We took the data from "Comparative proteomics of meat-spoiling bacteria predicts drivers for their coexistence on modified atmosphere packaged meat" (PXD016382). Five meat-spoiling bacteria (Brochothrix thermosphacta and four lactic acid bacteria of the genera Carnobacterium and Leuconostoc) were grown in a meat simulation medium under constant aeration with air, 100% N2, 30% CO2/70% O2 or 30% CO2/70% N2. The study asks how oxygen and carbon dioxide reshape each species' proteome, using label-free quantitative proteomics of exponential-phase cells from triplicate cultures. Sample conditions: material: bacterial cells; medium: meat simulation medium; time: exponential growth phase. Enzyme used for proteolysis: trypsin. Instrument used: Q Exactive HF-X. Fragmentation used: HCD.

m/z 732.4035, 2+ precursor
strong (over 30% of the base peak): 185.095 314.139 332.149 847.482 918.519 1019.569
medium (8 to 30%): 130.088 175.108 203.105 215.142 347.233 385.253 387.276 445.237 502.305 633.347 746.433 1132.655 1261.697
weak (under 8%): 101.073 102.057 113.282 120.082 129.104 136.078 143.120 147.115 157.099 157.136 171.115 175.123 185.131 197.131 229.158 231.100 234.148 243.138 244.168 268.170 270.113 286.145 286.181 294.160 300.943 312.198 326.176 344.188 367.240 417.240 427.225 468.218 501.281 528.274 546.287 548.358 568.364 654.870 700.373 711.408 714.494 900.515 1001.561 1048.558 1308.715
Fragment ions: Imm-E at 102.057, a2 at 175.108, y1 at 175.123, b2-18 at 185.095, int(IT-18) at 197.131, b2 at 203.105, int(IT) at 215.142, int(TE) at 231.100, int(EI) at 243.138, int(ITA-18) at 268.170, int(ITA) at 286.181, b3-18 at 314.139, int(TEI-18) at 326.176, b3 at 332.149, int(TEI) at 344.188, y3 at 387.276, a4 at 417.240, b4-18 at 427.225, b4 at 445.237, y9-18^2 at 501.281, y4 at 502.305, b5-18 at 528.274, b5 at 546.287, y5 at 633.347, y6 at 746.433, y7 at 847.482, y8-18 at 900.515, y8 at 918.519, y9-18 at 1001.561, y9 at 1019.569, y10 at 1132.655, y11 at 1261.697
Candidate: TTEITATLMDLVR [0.99]
Molecular formula: C62H110N16O22S; Calculated monoisotopic mass: 1462.7701 Da; Error: +15.2 ppm; Bond coverage: 10 of 12; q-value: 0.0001; Protein: DUF2207 domain-containing protein (RAK27_04975, A0AAW9JRS7)